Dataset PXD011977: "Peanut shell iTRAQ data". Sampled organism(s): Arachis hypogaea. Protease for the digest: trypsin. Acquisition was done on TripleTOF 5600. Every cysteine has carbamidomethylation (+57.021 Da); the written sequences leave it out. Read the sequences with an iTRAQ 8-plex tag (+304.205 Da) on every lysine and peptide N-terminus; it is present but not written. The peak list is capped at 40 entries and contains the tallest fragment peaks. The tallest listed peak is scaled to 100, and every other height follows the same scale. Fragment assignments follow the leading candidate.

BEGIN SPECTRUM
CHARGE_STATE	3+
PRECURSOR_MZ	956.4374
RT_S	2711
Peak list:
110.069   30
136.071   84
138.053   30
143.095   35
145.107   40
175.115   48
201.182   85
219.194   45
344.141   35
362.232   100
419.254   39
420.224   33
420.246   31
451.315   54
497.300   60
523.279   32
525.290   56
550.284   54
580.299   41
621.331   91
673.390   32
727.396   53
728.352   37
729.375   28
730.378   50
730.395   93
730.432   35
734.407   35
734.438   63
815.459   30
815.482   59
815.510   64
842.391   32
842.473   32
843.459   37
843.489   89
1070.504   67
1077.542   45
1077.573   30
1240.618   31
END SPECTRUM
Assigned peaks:
- y4, 523.279
- y5, 580.299
- y7, 842.391
- y9, 1070.504
- b1, 419.254
- b3, 621.331
- b4, 734.407
- b7, 1077.542
- b8, 1240.618
- imm(H), 110.069
Proposed sequence: NMALLDDYEADELDLDFGPNHR (confidence 0.90)
Matched intensity: 23%
Bonds covered: 9 of 21
Neutral mass: 2866.290 Da